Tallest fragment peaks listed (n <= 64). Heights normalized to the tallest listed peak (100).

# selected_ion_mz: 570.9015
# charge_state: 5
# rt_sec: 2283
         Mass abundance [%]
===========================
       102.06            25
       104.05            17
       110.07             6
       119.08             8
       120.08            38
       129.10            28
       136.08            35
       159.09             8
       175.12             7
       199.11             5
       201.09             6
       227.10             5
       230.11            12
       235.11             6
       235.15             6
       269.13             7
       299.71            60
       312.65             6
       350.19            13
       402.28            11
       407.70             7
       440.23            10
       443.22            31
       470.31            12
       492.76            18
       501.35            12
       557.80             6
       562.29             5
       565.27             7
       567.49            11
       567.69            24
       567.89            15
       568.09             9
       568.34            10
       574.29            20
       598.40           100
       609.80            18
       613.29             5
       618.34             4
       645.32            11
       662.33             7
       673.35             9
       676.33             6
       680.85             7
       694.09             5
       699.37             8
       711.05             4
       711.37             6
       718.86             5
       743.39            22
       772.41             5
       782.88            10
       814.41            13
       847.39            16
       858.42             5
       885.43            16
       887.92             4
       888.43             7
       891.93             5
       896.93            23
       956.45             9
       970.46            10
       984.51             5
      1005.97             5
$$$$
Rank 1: TQLKEQGMEDKFEEVFAEIPVVRK - 0.90
Mods: none | Formula: C127H204N32O40S | Calculated monoisotopic mass: 2849.4633 Da | Precursor mass error: +2.7 ppm | Share of listed intensity explained: 53% | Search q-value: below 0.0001 | Taxon: Akkermansia muciniphila | Precursor neutral mass: 2849.471 Da | Order not shown by the fragments: T1-Q2, L3-E13, E18-I19, V22-K24
Peak annotations: y3 402.28, y4 501.35, y5 598.40, y5++ 299.71, b2 230.11, b13++ 782.88, b14++ 847.39, b15++ 896.93, b16++ 970.46, b17++ 1005.97, y1-H2O 129.10, b6-NH3 711.37, b15-H2O++ 887.92, p-NH3^5 567.49, int AE 201.09, imm. E 102.06, imm. M 104.05, imm. F 120.08, p-NH3^5 M+1 567.69, p-NH3^5 M+2 567.89, p-NH3^5 M+3 568.09, b15-H2O++ M+1 888.43

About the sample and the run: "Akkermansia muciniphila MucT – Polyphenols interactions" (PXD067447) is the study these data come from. This sample is of Akkermansia muciniphila ATCC BAA-835 origin. Sample conditions: strain: MucT (ATCC BAA-835); material: cells; medium: basal medium; treatment: vehicle control; time: 12 h. Digested with trypsin. Tandem mass spectra were obtained on Orbitrap Exploris 480 by means of HCD fragmentation.